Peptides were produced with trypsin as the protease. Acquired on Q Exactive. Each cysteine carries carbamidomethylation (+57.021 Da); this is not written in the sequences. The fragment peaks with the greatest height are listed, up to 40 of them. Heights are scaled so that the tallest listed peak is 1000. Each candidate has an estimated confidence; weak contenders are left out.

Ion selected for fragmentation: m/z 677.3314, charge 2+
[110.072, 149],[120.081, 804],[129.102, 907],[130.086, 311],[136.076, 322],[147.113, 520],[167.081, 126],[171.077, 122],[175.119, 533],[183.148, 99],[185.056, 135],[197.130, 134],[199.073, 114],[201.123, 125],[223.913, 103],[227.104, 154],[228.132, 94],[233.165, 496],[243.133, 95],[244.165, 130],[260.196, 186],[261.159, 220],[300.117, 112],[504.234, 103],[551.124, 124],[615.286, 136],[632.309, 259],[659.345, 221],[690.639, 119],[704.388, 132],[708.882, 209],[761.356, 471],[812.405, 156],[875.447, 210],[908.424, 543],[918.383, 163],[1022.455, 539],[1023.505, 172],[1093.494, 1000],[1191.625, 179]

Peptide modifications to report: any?
No.

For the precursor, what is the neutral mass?
Mass (neutral) 1352.648 Da, computed as (m/z − 1.00728) × 2.

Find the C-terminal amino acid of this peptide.
Arginine, i.e. R.

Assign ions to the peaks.
175.12	y1 +R
632.31	y5
761.36	y6 +E
908.42	y7 +F
1022.46	y8 +N
1093.49	y9 +A
261.16	b2 +FL
615.29	y5-NH3
233.17	a2
120.08	imm(F)

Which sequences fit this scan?
FLANFEQNNTR (99%)

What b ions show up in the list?
b2.

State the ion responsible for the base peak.
The peak at m/z 1093.494 is the ion y9, which here means the last 9 residues (ANFEQNNTR), charge 1+.